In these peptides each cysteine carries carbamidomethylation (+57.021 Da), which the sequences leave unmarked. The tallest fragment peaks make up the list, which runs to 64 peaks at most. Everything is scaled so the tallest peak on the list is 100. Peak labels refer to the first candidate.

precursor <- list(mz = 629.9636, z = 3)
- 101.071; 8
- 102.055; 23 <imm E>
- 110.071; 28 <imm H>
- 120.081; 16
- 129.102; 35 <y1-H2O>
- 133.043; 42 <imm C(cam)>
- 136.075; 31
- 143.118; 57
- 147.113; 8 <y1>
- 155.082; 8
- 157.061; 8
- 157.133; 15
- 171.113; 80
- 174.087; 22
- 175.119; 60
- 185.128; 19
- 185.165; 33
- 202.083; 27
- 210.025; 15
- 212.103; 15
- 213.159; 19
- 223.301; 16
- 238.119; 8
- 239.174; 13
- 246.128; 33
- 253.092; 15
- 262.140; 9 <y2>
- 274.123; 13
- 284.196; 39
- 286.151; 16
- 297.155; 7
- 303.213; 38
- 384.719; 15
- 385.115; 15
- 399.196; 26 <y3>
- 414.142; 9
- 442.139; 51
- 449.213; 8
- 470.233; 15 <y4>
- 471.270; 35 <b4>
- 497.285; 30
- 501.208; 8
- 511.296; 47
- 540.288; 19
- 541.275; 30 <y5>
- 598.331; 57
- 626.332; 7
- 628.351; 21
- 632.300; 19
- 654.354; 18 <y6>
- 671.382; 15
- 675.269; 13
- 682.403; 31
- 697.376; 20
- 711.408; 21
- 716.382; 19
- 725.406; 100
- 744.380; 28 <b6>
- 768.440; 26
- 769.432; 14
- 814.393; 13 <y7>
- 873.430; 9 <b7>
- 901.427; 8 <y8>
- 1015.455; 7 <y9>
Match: RNSLCIENSCIAAHDK (99%)
PTMs: only the fixed ones
Explained intensity: 22%
Protein match: Transforming growth factor-beta-induced protein ig-h3 (TGFBI, Q15582)
Taxon: Homo sapiens
Observed mass: 1886.869 Da

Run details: The sample was sourced from Homo sapiens. Conditions of this sample: material: colon tissue; method: LC-MS/MS, Q Exactive HF. For these spectra the fragmentation method was HCD.